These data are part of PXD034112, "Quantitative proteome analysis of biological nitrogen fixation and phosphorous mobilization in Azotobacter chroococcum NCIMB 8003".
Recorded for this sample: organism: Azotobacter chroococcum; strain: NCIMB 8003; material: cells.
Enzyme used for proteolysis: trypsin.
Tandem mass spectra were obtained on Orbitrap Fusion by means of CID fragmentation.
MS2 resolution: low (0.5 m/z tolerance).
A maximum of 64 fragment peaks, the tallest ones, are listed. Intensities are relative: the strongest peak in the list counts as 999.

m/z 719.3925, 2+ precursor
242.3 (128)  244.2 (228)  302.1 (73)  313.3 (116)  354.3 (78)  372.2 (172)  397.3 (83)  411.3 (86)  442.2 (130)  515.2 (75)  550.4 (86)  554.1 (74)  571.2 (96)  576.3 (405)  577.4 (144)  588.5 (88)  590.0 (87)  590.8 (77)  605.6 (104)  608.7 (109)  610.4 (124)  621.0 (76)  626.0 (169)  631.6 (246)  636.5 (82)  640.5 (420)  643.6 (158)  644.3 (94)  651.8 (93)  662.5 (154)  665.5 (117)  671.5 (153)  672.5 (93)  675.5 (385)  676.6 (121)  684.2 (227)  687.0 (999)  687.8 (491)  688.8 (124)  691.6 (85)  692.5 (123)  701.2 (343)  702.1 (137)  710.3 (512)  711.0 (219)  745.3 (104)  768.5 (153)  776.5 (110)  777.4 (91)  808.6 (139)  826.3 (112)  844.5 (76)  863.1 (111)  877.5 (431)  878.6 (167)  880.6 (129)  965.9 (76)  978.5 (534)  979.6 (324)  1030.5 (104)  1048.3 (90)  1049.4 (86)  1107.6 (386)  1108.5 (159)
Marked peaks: {"244.2": "y2", "372.2": "y3", "576.3": "y5", "675.5": "y6", "776.5": "y7", "877.5": "y8", "978.5": "y9", "1107.6": "y10", "554.1": "y10++", "590.0": "y11++", "640.5": "y12++", "354.3": "y3-H2O", "442.2": "b5-H2O", "644.3": "b7-H2O", "745.3": "b8-H2O", "844.5": "b9-H2O", "710.3": "p-H2O++", "577.4": "y5 iso1", "676.6": "y6 iso1", "878.6": "y8 iso1", "979.6": "y9 iso1", "1108.5": "y10 iso1"}
Peptide call: SATAETTTVGFKPK
Probability correct: 0.99
Other possibilities: none in contention
Monoisotopic mass: 1436.7511 Da
Error: +13.4 ppm
Share of listed intensity explained: 44%
Backbone bonds with an ion: 10 of 13
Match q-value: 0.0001
Stretches of unproven order: S1-A2, G10-F11, P13-K14